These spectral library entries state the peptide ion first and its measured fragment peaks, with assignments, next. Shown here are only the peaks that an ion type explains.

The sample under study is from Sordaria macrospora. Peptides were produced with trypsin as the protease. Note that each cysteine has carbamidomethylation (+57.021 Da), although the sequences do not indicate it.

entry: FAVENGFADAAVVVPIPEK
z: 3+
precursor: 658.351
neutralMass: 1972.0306
peaks:
- moz: 1192.565
  RelativeIntensity: 4
  label: "b12+"
- moz: 1093.492
  RelativeIntensity: 17
  label: "b11+"
- moz: 1076.452
  RelativeIntensity: 6
  label: "b11-NH3+"
- moz: 1022.446
  RelativeIntensity: 8
  label: "b10+"
- moz: 1005.430
  RelativeIntensity: 4
  label: "b10-NH3+"
- moz: 951.591
  RelativeIntensity: 4
  label: "y9+"
- moz: 951.410
  RelativeIntensity: 19
  label: "b9+"
- moz: 880.551
  RelativeIntensity: 13
  label: "y8+"
- moz: 836.379
  RelativeIntensity: 2
  label: "b8+"
- moz: 781.483
  RelativeIntensity: 40
  label: "y7+"
- moz: 765.348
  RelativeIntensity: 6
  label: "b7+"
- moz: 748.331
  RelativeIntensity: 5
  label: "b7-NH3+"
- moz: 682.412
  RelativeIntensity: 28
  label: "y6+"
- moz: 618.285
  RelativeIntensity: 4
  label: "b6+"
- moz: 601.261
  RelativeIntensity: 4
  label: "b6-NH3+"
- moz: 583.344
  RelativeIntensity: 52
  label: "y5+"
- moz: 561.268
  RelativeIntensity: 1
  label: "b5+"
- moz: 486.294
  RelativeIntensity: 2
  label: "y4+"
- moz: 447.223
  RelativeIntensity: 2
  label: "b4+"
- moz: 373.208
  RelativeIntensity: 100
  label: "y3+"
- moz: 355.197
  RelativeIntensity: 4
  label: "y3-H2O+"
- moz: 319.139
  RelativeIntensity: 1
  label: "internal NGF"
- moz: 318.181
  RelativeIntensity: 2
  label: "b3+"
- moz: 310.213
  RelativeIntensity: 1
  label: "internal VPI"
- moz: 296.195
  RelativeIntensity: 3
  label: "internal VVP"
- moz: 292.175
  RelativeIntensity: 5
  label: "y5++"
- moz: 276.156
  RelativeIntensity: 2
  label: "y2+"
- moz: 270.181
  RelativeIntensity: 1
  label: "internal AVV"
- moz: 258.145
  RelativeIntensity: 2
  label: "y2-H2O+"
- moz: 258.109
  RelativeIntensity: 4
  label: "internal ADA"
- moz: 227.102
  RelativeIntensity: 7
  label: "internal PE"
- moz: 219.114
  RelativeIntensity: 8
  label: "b2+"
- moz: 211.144
  RelativeIntensity: 6
  label: "internal PI"
- moz: 199.144
  RelativeIntensity: 8
  label: "internal VV"
- moz: 199.107
  RelativeIntensity: 4
  label: "internal PE-CO"
- moz: 197.128
  RelativeIntensity: 2
  label: "internal VP"
- moz: 191.118
  RelativeIntensity: 2
  label: "a2+"
- moz: 187.072
  RelativeIntensity: 5
  label: "internal AD"
- moz: 183.150
  RelativeIntensity: 6
  label: "internal PI-CO"
- moz: 171.149
  RelativeIntensity: 8
  label: "internal VV-CO"
- moz: 171.113
  RelativeIntensity: 1
  label: "internal AV"
- moz: 147.113
  RelativeIntensity: 6
  label: "y1+"
- moz: 143.118
  RelativeIntensity: 2
  label: "internal AV-CO"
Confidence: very strong

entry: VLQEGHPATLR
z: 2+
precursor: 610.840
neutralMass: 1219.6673
peaks:
- moz: 1008.525
  RelativeIntensity: 44
  label: "y9+"
- moz: 991.489
  RelativeIntensity: 10
  label: "y9-NH3+"
- moz: 990.505
  RelativeIntensity: 61
  label: "y9-H2O+"
- moz: 880.463
  RelativeIntensity: 52
  label: "y8+"
- moz: 751.421
  RelativeIntensity: 53
  label: "y7+"
- moz: 694.397
  RelativeIntensity: 19
  label: "y6+"
- moz: 664.337
  RelativeIntensity: 12
  label: "b6+"
- moz: 636.346
  RelativeIntensity: 13
  label: "a6+"
- moz: 561.306
  RelativeIntensity: 27
  label: "y10++"
- moz: 557.341
  RelativeIntensity: 100
  label: "y5+"
- moz: 504.763
  RelativeIntensity: 12
  label: "y9++"
- moz: 496.252
  RelativeIntensity: 13
  label: "y9-NH3++"
- moz: 460.290
  RelativeIntensity: 3
  label: "y4+"
- moz: 440.736
  RelativeIntensity: 3
  label: "y8++"
- moz: 389.250
  RelativeIntensity: 3
  label: "y3+"
- moz: 376.217
  RelativeIntensity: 2
  label: "y7++"
- moz: 347.702
  RelativeIntensity: 4
  label: "y6++"
- moz: 341.219
  RelativeIntensity: 11
  label: "b3+"
- moz: 315.128
  RelativeIntensity: 2
  label: "internal QEG"
- moz: 258.108
  RelativeIntensity: 8
  label: "internal QE"
- moz: 242.150
  RelativeIntensity: 8
  label: "internal LQ"
- moz: 240.098
  RelativeIntensity: 2
  label: "internal QE-H2O"
- moz: 230.113
  RelativeIntensity: 2
  label: "internal QE-CO"
- moz: 213.159
  RelativeIntensity: 14
  label: "b2+"
- moz: 195.088
  RelativeIntensity: 2
  label: "internal GH"
- moz: 185.165
  RelativeIntensity: 38
  label: "a2+"
- moz: 175.119
  RelativeIntensity: 20
  label: "y1+"
- moz: 110.071
  RelativeIntensity: 14
  label: "imm H"
- moz: 101.071
  RelativeIntensity: 23
  label: "imm Q"
- moz: 86.096
  RelativeIntensity: 22
  label: "imm L/I"
Confidence: very strong

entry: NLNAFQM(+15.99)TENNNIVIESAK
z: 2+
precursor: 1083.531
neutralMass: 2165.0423
peaks:
- moz: 1754.841
  RelativeIntensity: 25
  label: "y15+ M+1"
- moz: 1753.838
  RelativeIntensity: 14
  label: "y15+"
- moz: 1607.771
  RelativeIntensity: 27
  label: "y14+ M+1"
- moz: 1606.768
  RelativeIntensity: 16
  label: "y14+"
- moz: 1589.751
  RelativeIntensity: 29
  label: "y14-NH3+"
- moz: 1478.694
  RelativeIntensity: 26
  label: "y13+"
- moz: 1461.666
  RelativeIntensity: 10
  label: "y13-NH3+"
- moz: 1331.678
  RelativeIntensity: 50
  label: "y12+"
- moz: 1314.646
  RelativeIntensity: 13
  label: "y12-NH3+"
- moz: 1230.625
  RelativeIntensity: 39
  label: "y11+"
- moz: 1101.585
  RelativeIntensity: 41
  label: "y10+"
- moz: 873.494
  RelativeIntensity: 9
  label: "y8+"
- moz: 818.349
  RelativeIntensity: 5
  label: "b7-NH3+"
- moz: 795.383
  RelativeIntensity: 8
  label: "y14-NH3++"
- moz: 759.462
  RelativeIntensity: 10
  label: "y7+"
- moz: 671.317
  RelativeIntensity: 6
  label: "b6-NH3+"
- moz: 646.377
  RelativeIntensity: 80
  label: "y6+"
- moz: 560.283
  RelativeIntensity: 18
  label: "b5+"
- moz: 547.309
  RelativeIntensity: 100
  label: "y5+"
- moz: 543.256
  RelativeIntensity: 10
  label: "b5-NH3+"
- moz: 456.222
  RelativeIntensity: 3
  label: "internal NNNI"
- moz: 434.225
  RelativeIntensity: 91
  label: "y4+"
- moz: 416.213
  RelativeIntensity: 22
  label: "y4-H2O+"
- moz: 413.214
  RelativeIntensity: 54
  label: "b4+"
- moz: 396.190
  RelativeIntensity: 7
  label: "b4-NH3+"
- moz: 342.175
  RelativeIntensity: 39
  label: "b3+"
- moz: 333.155
  RelativeIntensity: 11
  label: "internal NAF"
- moz: 325.149
  RelativeIntensity: 7
  label: "b3-NH3+"
- moz: 305.182
  RelativeIntensity: 57
  label: "y3+"
- moz: 276.132
  RelativeIntensity: 4
  label: "internal FQ"
- moz: 228.134
  RelativeIntensity: 64
  label: "b2+"
- moz: 218.150
  RelativeIntensity: 12
  label: "y2+"
- moz: 211.107
  RelativeIntensity: 7
  label: "b2-NH3+"
- moz: 200.139
  RelativeIntensity: 36
  label: "a2+"
- moz: 186.087
  RelativeIntensity: 17
  label: "internal NA"
Confidence: very strong

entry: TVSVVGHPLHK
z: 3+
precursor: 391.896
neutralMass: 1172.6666
peaks:
- moz: 787.457
  RelativeIntensity: 24
  label: "y7+"
- moz: 688.387
  RelativeIntensity: 17
  label: "y6+"
- moz: 631.365
  RelativeIntensity: 3
  label: "y5+"
- moz: 514.287
  RelativeIntensity: 1
  label: "b10++"
- moz: 494.308
  RelativeIntensity: 24
  label: "y4+"
- moz: 487.282
  RelativeIntensity: 5
  label: "y9++"
- moz: 478.275
  RelativeIntensity: 1
  label: "y9-H2O++"
- moz: 476.298
  RelativeIntensity: 6
  label: "y4-H2O+"
- moz: 405.222
  RelativeIntensity: 2
  label: "internal GHPL"
- moz: 394.231
  RelativeIntensity: 8
  label: "y7++"
- moz: 348.202
  RelativeIntensity: 3
  label: "internal HPL"
- moz: 344.697
  RelativeIntensity: 2
  label: "y6++"
- moz: 316.188
  RelativeIntensity: 2
  label: "y5++"
- moz: 294.155
  RelativeIntensity: 5
  label: "internal VGH"
- moz: 284.172
  RelativeIntensity: 7
  label: "y2+"
- moz: 266.161
  RelativeIntensity: 7
  label: "y2-H2O+"
- moz: 201.123
  RelativeIntensity: 14
  label: "b2+"
- moz: 195.088
  RelativeIntensity: 4
  label: "internal GH"
- moz: 187.108
  RelativeIntensity: 21
  label: "internal VS"
- moz: 173.129
  RelativeIntensity: 100
  label: "a2+"
- moz: 167.093
  RelativeIntensity: 1
  label: "internal GH-CO"
- moz: 159.113
  RelativeIntensity: 40
  label: "internal VS-CO"
- moz: 147.113
  RelativeIntensity: 7
  label: "y1+"
- moz: 130.086
  RelativeIntensity: 5
  label: "y1-NH3+"
- moz: 110.072
  RelativeIntensity: 15
  label: "imm H"
- moz: 86.097
  RelativeIntensity: 4
  label: "imm L/I"
- moz: 84.081
  RelativeIntensity: 11
  label: "imm K-NH3"
Confidence: very strong